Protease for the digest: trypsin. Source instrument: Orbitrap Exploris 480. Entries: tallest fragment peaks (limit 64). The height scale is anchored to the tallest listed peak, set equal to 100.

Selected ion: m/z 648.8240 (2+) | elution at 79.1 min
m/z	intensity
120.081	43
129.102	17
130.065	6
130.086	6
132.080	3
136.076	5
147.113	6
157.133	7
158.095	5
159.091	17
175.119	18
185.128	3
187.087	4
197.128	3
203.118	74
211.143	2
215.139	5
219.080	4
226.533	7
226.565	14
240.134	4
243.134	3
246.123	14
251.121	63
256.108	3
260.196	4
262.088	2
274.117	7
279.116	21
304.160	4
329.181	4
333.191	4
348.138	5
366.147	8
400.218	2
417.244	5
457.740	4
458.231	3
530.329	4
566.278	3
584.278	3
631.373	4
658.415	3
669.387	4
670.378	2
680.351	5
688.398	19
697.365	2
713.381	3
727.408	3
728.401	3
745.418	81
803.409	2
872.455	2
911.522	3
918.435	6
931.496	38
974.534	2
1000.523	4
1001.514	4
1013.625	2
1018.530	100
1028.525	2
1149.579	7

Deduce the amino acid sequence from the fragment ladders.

The precursor's neutral mass is 1295.633 Da, given m/z 648.8240 and charge 2+.

With water plus a proton (19.018) as the starting point, the y ladder from the C-terminus reads:
y1 175.119: +156.101 = R
y2 304.160: +129.041 = E
y3 417.244: +113.084 = L/I
y4 530.329: +113.085 = L/I
y5 631.373: +101.044 = T
y6 688.398: +57.025 = G
y7 745.418: +57.020 = G
y8 931.496: +186.078 = W
y9 1018.530: +87.034 = S
y10 1149.579: +131.049 = M
Step from the final y ion to the whole peptide (MH+): 147.06 = F

b series (read from the N-terminus; start 1.007, a proton):
b2 279.116: +278.109 = possibly D + Y, or F + M (order not shown)
b3 366.147: +87.031 = S

The peptide comes out as FMSWGGTLIER, calculated mass 1295.633 Da. Caveat: nothing in these steps tells L from I.

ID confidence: 0.99
Interpreted peaks: y9 1018.530, y7 745.418, a2 251.121, Imm-F 120.081, y8 931.496, b2 279.116, y6 688.398, y1 175.119, Imm-W 159.091, internal SW-CO 246.123, b3 366.147, y10 1149.579, internal SW 274.117, b3-H2O 348.138, internal TL 215.139, y3 417.244, y5 631.373, y9-H2O 1000.523, y4 530.329, internal MS 219.080, internal GGTL 329.181, y8-NH3^2 457.740, y2 304.160, y7-H2O 727.408, internal SW-H2O 256.108, internal TL-H2O 197.128, internal IE 243.134, y10-H2O^2 566.278, y3-NH3 400.218